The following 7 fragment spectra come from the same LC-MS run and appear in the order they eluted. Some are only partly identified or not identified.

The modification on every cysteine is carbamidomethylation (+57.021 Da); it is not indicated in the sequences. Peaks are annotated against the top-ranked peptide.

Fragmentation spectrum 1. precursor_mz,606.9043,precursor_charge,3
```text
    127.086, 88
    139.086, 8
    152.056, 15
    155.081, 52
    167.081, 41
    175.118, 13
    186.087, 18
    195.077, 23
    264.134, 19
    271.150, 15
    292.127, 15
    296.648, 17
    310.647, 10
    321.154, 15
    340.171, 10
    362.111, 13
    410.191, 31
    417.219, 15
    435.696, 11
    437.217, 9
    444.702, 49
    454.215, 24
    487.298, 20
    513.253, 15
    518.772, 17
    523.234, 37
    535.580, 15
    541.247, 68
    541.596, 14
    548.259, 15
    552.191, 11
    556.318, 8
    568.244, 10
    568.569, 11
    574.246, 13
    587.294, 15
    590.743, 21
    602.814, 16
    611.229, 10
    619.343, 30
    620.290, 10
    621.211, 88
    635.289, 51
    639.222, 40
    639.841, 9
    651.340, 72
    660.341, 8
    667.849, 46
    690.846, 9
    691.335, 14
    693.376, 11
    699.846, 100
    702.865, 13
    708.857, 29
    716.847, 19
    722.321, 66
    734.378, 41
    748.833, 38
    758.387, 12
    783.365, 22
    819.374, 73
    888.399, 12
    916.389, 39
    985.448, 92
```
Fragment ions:
  175.118 y1
  417.219 y3
  548.259 y4
  635.289 y5
  722.321 y6
  819.374 y7
  410.191 y7(2+)
  590.743 y10(2+)
  271.150 b2
  552.191 b4
  639.222 b5
  888.399 y8-H3PO4
  444.702 y8-H3PO4(2+)
  985.448 y9-H3PO4
  340.171 b3-H3PO4
  454.215 b4-H3PO4
  541.247 b5-H3PO4
  621.211 b5-H2O
  611.229 a5
  574.246 p-H3PO4(3+)
  362.111 int(PPS(ph))
Interpretation: RNS(ph)NSPPS(ph)PSSMNQR (confidence 99%)
PTMs: phosphorylation on S3 and phosphorylation on S8; Chemical formula: C64H109N25O31P2S; Theoretical neutral mass: 1817.6917 Da; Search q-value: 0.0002; Species: Homo sapiens; Observed mass: 1817.691 Da; Stretches of unproven order: R1-N2, S3-N4, P6-S8, N13-Q14

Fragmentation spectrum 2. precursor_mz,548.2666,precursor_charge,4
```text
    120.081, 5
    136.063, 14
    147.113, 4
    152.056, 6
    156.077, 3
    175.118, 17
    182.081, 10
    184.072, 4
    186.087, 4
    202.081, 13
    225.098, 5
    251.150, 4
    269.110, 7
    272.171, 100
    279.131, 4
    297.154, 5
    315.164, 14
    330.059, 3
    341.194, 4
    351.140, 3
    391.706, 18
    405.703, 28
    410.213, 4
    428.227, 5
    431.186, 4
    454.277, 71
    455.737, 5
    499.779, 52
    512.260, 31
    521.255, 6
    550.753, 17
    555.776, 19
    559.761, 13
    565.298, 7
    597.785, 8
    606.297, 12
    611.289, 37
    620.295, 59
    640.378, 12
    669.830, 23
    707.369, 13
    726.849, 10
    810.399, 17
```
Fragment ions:
  175.118 y1
  272.171 y2
  810.399 b7
  405.703 b7(2+)
  512.260 b9(2+)
  555.776 b10(2+)
  620.295 b11(2+)
  669.830 b12(2+)
  726.849 b13(2+)
  341.194 y3-H3PO4
  454.277 y4-H3PO4
  640.378 y6-H3PO4
  611.289 b11-H2O(2+)
  184.072 int(NS-H2O)
  186.087 int(GQ)
  202.081 int(NS)
  120.081 Imm-F
Interpretation: RPGQSFHVNSEVNSVLS(ph)PR (confidence 99%)
PTMs: phosphorylation on S17; Chemical formula: C90H145N30O32P; Theoretical neutral mass: 2189.0379 Da; Species: Homo sapiens; Observed mass: 2189.037 Da; Stretches of unproven order: R1-H7, V8-N9, S14-S17

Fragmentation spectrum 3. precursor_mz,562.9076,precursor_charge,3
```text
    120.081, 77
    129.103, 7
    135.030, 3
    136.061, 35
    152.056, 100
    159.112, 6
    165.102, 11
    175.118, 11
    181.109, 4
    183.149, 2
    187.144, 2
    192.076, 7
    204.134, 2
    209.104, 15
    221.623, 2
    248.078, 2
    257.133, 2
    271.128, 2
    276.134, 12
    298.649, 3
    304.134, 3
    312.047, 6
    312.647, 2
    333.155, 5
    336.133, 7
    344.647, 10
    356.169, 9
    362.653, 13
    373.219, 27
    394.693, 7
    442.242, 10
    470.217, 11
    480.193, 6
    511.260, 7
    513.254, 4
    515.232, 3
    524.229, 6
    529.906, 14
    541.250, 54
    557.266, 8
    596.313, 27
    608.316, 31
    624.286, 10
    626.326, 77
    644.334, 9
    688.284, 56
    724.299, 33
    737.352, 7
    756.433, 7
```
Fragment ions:
  175.118 y1
  373.219 y3
  724.299 y6
  362.653 y6(2+)
  209.104 b2
  356.169 b3
  470.217 b4
  541.250 b5
  271.128 b5(2+)
  688.284 b6
  344.647 b6(2+)
  442.242 y4-H3PO4
  221.623 y4-H3PO4(2+)
  626.326 y6-H3PO4
  524.229 b5-NH3
  624.286 b6-CH4SO
  336.133 b6-NH3(2+)
  181.109 a2
  513.254 a5
  276.134 int(FQ)
  333.155 int(FNA)
  120.081 Imm-F
Interpretation: AHFNAM(ox)FQPSS(ph)PTR (confidence 95%)
PTMs: oxidation on M6 and phosphorylation on S11; Chemical formula: C70H104N21O24PS; Theoretical neutral mass: 1685.7021 Da; Species: Homo sapiens; Observed mass: 1685.701 Da; Stretches of unproven order: A1-H2, F7-Q8, P9-S11, P12-T13

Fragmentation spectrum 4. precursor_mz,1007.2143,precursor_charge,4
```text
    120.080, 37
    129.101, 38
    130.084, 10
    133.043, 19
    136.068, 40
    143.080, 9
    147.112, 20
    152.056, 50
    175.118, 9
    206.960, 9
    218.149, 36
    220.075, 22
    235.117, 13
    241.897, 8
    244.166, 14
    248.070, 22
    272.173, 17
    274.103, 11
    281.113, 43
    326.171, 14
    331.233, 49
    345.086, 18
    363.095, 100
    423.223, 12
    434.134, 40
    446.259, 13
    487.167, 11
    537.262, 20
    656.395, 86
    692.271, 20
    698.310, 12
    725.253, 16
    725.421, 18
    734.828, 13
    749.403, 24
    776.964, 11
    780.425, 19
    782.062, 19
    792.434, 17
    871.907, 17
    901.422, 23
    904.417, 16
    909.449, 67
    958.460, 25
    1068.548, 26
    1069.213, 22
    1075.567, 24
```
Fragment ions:
  147.112 y1
  218.149 y2
  331.233 y3
  446.259 y4
  656.395 y6
  782.062 y21(3+)
  248.070 b2
  363.095 b3
  434.134 b4
  725.253 b7
  692.271 b13(2+)
  129.101 y1-H2O
  130.084 y1-NH3
  725.421 y7-H3PO4
  345.086 b3-H2O
  133.043 a1
  220.075 a2
  143.080 int(AA)
  235.117 int(PH)
  274.103 int(SDA)
  326.171 int(PLD)
  423.223 int(PPLD)
Interpretation: CSDAAGYPHATHDLEGPPLDAYSIQGQHTIS(ph)PLDLAK (confidence 85%) / another sequence or form (confidence 15%)
PTMs: phosphorylation on S31; Chemical formula: C172H262N47O61PS; Theoretical neutral mass: 4024.8303 Da; Species: Homo sapiens; Observed mass: 4024.828 Da; Stretches of unproven order: C1-S2, A5-Y7, P8-D13, L14-G16, P17-S31, P32-L33

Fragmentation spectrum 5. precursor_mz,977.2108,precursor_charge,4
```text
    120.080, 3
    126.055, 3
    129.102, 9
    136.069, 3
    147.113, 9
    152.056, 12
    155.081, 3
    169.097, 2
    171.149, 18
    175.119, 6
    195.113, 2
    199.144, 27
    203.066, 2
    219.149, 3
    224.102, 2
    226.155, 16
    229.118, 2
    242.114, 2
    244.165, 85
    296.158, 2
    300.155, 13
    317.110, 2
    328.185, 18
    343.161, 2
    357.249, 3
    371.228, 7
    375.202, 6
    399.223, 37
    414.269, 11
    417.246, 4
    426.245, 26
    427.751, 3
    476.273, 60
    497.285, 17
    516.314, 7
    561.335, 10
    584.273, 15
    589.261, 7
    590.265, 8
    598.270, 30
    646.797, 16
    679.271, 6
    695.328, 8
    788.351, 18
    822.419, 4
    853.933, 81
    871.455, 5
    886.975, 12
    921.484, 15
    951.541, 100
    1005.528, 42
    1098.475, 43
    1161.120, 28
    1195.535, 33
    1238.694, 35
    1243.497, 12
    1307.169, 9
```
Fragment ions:
  175.119 y1
  426.245 y4
  497.285 y5
  427.751 y8(2+)
  951.541 y9
  476.273 y9(2+)
  1238.694 y12
  886.975 y17(2+)
  1307.169 y25(2+)
  203.066 b2
  317.110 b3
  788.351 b7
  921.484 y18-H3PO4(2+)
  1005.528 y20-H3PO4(2+)
  1161.120 y23-H3PO4(2+)
  1098.475 b11-H3PO4
  1195.535 b12-H3PO4
  598.270 b12-H3PO4(2+)
  646.797 b13-H3PO4(2+)
  695.328 b14-H3PO4(2+)
  155.081 int(PG)
  169.097 int(PA)
  195.113 int(PP)
  224.102 int(PSG-H2O)
  229.118 int(DI)
  242.114 int(PSG)
  296.158 int(PPT)
  120.080 Imm-F
Interpretation: SDNSDIRPSGS(ph)PPPPTLPAS(ph)PSNHVSSLPPFIAPPGR (confidence 65%) / SDNSDIRPS(ph)GSPPPPTLPAS(ph)PSNHVSSLPPFIAPPGR (confidence 15%) / another sequence or form (confidence 20%)
The site of the modification is ambiguous.
Species: Homo sapiens; Observed mass: 3904.814 Da

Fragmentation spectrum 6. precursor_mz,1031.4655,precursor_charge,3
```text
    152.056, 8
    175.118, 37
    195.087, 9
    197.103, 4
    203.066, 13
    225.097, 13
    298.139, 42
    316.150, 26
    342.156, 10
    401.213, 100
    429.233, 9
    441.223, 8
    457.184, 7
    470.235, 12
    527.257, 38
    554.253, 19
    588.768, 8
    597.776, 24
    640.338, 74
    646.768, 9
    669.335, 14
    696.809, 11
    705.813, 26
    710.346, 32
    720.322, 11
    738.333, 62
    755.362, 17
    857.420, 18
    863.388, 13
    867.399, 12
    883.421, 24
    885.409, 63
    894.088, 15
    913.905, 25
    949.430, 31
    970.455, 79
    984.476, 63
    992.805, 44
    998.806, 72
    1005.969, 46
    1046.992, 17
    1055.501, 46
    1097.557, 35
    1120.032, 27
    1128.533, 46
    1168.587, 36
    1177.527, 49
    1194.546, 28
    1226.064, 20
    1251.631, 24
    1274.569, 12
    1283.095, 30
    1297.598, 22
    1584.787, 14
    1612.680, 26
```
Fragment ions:
  175.118 y1
  401.213 y3
  646.768 y11(2+)
  203.066 b2
  316.150 b3
  429.233 b4
  738.333 b7
  885.409 b8
  984.476 b9
  1097.557 b10
  1168.587 b11
  1584.787 b15
  470.235 y4-H3PO4
  527.257 y5-H3PO4
  640.338 y6-H3PO4
  755.362 y7-H3PO4
  883.421 y8-H3PO4
  970.455 y9-H3PO4
  1194.546 y11-H3PO4
  597.776 y11-H3PO4(2+)
  705.813 y13-H3PO4(2+)
  1612.680 y15-H3PO4
  863.388 y16-H3PO4(2+)
  913.905 y17-H3PO4(2+)
  949.430 y18-H3PO4(2+)
  1005.969 y19-H3PO4(2+)
  1055.501 y20-H3PO4(2+)
  298.139 b3-H2O
  720.322 b7-H2O
  867.399 b8-H2O
  1251.631 b12-H2O
  1226.064 b23-NH3(2+)
  1297.598 b25-H3PO4(2+)
  710.346 a7
  998.806 p-H3PO4(3+)
  195.087 int(GH)
  197.103 int(SH-CO)
  225.097 int(SH)
  342.156 int(GHF)
  441.223 int(GHFV)
  457.184 int(DGHF)
Interpretation: DSLLDGHFVLATLSDTDSHSQDLGS(ph)PER (confidence 99%)
PTMs: phosphorylation on S25; Chemical formula: C127H199N36O52P; Theoretical neutral mass: 3091.3772 Da; Species: Homo sapiens; Observed mass: 3091.375 Da; Stretches of unproven order: D1-S2, D5-H7, T12-D15, T16-D17, S18-S25, P26-E27

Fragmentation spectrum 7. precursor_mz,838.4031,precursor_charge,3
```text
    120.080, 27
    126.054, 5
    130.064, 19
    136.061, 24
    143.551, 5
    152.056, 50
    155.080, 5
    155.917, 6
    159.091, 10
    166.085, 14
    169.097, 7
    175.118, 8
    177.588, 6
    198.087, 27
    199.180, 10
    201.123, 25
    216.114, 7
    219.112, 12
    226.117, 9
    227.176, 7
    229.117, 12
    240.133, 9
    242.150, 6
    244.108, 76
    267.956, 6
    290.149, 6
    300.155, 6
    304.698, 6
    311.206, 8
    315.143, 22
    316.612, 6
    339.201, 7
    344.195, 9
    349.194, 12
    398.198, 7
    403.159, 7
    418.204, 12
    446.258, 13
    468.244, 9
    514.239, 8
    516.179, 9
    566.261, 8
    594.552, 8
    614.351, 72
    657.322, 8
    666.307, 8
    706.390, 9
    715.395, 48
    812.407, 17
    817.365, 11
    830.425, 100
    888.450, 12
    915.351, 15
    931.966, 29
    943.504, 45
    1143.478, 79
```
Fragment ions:
  446.258 y4
  614.351 y6
  715.395 y7
  830.425 y8
  943.504 y9
  244.108 b2
  315.143 b3
  566.261 b6
  349.194 y7-H2O(2+)
  812.407 y8-H2O
  216.114 a2
  155.080 int(PG)
  169.097 int(AP)
  199.180 int(LL-CO)
  201.123 int(LD-CO)
  226.117 int(PAG)
  227.176 int(LL)
  229.117 int(LD)
  242.150 int(GAL)
  300.155 int(ALD)
  339.201 int(PAGL)
  468.244 int(PAGLE)
  159.091 Imm-W
Interpretation: GWAPPGPS(ph)PSSGALDLLDTPAGLEK (confidence 65%) / GWAPPGPSPS(ph)SGALDLLDTPAGLEK (confidence 15%) / GWAPPGPSPSS(ph)GALDLLDTPAGLEK (confidence 10%)
The site of the modification is ambiguous.
Species: Homo sapiens; Observed mass: 2512.187 Da

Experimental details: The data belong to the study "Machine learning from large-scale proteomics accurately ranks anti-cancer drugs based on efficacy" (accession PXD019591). Organism of origin: Homo sapiens. Recorded for this sample: material: cancer cell line. Digestion of the proteins employed trypsin. Instrument used: Q Exactive Plus.